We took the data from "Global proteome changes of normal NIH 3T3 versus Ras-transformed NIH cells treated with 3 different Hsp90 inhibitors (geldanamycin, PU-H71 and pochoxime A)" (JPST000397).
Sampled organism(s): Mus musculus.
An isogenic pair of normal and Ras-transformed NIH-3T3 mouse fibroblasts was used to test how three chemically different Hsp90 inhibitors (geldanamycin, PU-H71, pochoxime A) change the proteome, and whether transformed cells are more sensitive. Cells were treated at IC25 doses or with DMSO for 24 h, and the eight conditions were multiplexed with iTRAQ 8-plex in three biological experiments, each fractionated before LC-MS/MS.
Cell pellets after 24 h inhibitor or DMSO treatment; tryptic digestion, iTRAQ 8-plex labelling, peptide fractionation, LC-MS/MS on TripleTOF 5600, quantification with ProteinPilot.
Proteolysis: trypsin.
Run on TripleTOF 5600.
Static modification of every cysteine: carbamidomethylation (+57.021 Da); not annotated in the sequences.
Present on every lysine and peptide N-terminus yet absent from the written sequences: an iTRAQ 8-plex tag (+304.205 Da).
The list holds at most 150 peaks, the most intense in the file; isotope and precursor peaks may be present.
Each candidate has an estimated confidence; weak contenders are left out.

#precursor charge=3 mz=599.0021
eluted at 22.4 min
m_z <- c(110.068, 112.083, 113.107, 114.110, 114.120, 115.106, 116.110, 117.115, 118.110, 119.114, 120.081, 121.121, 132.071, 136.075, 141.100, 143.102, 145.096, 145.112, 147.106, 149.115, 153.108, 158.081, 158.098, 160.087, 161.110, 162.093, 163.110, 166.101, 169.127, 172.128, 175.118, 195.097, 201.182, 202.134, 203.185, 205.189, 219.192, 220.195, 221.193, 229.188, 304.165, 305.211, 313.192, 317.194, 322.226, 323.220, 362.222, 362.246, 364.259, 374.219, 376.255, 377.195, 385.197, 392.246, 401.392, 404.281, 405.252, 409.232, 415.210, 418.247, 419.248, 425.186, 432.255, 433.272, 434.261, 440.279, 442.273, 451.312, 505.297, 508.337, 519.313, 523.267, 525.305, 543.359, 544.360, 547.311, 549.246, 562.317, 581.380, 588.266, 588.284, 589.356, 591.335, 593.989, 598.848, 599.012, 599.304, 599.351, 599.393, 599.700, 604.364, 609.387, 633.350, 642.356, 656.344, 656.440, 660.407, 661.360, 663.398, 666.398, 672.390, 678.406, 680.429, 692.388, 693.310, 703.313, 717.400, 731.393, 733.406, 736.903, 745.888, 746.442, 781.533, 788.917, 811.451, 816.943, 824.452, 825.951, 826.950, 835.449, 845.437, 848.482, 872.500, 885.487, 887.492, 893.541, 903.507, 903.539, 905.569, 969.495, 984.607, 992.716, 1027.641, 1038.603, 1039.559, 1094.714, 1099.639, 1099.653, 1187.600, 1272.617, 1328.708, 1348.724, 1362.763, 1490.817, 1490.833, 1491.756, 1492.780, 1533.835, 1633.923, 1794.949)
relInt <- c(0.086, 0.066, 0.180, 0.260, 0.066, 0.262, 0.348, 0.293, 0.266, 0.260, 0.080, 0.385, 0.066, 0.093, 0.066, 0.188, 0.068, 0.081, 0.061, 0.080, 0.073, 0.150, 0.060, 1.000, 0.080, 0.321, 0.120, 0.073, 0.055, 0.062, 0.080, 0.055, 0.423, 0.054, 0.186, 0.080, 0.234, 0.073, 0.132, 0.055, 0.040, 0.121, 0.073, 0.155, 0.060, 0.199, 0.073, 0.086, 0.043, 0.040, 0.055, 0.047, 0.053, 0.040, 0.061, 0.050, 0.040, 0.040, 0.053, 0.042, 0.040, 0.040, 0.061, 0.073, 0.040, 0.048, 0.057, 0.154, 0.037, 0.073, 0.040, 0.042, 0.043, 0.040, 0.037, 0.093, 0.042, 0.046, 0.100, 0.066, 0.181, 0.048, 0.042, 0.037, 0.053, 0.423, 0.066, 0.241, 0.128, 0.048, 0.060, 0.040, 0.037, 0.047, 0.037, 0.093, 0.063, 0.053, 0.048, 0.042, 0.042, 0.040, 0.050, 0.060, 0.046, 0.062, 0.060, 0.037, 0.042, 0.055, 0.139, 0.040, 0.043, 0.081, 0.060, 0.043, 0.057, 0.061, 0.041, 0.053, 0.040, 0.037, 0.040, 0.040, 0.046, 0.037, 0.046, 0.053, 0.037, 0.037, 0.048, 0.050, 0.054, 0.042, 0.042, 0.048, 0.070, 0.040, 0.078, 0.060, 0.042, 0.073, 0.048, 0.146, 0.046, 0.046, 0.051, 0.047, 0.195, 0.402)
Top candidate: GANLKDYYSR (probable, 90%)
Molecular formula: C66[13C]14H127N21[15N]2O23; Calculated monoisotopic mass: 1793.9886 Da; Precursor mass error: -2.3 ppm; Explained intensity: 23%; Bonds covered: 8 of 9; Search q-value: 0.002; Species: Mus musculus; Observed mass: 1793.984 Da; Residues the ladder does not order: none
Assigned peaks: 113.107: reporter ion, 114.110: reporter ion, 114.120: reporter ion, 115.106: reporter ion, 116.110: reporter ion, 117.115: reporter ion, 118.110: reporter ion, 119.114: reporter ion, 121.121: reporter ion, 136.075: imm. Y, 175.118: y1, 433.272: b2, 519.313: a3, 547.311: b3, 588.284: y4, 604.364: b6(2+), 660.407: b4, 703.313: y5, 717.400: y9(2+), 1533.835: b8